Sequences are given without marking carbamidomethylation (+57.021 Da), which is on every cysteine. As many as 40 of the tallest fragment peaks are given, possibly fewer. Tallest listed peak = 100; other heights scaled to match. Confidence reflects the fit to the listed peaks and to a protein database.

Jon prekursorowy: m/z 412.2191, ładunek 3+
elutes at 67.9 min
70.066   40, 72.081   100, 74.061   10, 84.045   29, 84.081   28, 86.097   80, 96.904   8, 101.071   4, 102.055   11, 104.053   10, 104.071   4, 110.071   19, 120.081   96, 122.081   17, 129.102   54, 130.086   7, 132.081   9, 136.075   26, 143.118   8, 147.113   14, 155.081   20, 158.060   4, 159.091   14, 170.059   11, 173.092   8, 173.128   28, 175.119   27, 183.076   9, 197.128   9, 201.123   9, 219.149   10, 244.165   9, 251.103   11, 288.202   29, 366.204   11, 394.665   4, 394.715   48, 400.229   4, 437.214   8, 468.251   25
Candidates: {"EAVFGGEKEIR": "moderate, 70%", "EAVFGGEKELR": "very weak, 25%"}
Leucine and isoleucine cannot be told apart here.
Precursor neutral mass: 1233.635 Da
Matched peaks under the best match:
72.081 → imm. V
120.081 → imm. F
86.097 → imm. L/I
394.715 → y(7)^2
84.045 → imm. E-H2O
288.202 → y(2)
84.081 → imm. K-NH3
175.119 → y(1)
468.251 → y(8)^2
102.055 → a(1)
366.204 → y(6)^2
183.076 → b(2)-H2O
173.092 → a(2)

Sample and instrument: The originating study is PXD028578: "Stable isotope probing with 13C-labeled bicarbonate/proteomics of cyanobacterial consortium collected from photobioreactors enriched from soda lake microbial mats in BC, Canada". The sample under study is from Phormidium sp. OSCR. The proteins were cleaved with trypsin. The measurements used Q Exactive as the mass spectrometer and HCD for fragmentation.